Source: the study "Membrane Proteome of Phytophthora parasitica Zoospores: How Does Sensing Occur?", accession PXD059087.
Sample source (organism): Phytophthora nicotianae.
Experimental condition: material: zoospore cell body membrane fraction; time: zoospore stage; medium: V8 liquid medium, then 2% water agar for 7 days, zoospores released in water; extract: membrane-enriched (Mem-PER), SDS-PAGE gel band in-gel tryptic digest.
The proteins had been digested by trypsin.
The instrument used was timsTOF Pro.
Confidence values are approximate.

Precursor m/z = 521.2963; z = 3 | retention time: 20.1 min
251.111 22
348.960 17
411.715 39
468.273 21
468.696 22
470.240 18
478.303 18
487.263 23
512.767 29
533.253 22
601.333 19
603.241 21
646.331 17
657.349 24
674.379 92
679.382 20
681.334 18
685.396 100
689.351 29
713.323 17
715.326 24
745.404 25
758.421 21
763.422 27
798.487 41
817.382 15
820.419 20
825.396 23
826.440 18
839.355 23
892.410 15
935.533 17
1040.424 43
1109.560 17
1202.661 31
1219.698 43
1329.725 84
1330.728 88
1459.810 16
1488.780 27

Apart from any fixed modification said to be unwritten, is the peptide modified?
No, there is none to report.

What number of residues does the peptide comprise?
15 residues long.

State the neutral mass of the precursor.
First m/z − 1.00728, then × 3: 1560.867 Da.

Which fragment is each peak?
y9++ (468.273), y5-NH3 (470.240), y5 (487.263), y12-H2O++ (601.333), y13++ (674.379), y7 (685.396), y8 (798.487), y9 (935.533), y12-NH3 (1202.661), y12 (1219.698), y13-H2O (1329.725), b13 (1330.728)

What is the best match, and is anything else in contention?
TLQQGVHIVVGTPGR
Match probability: 99%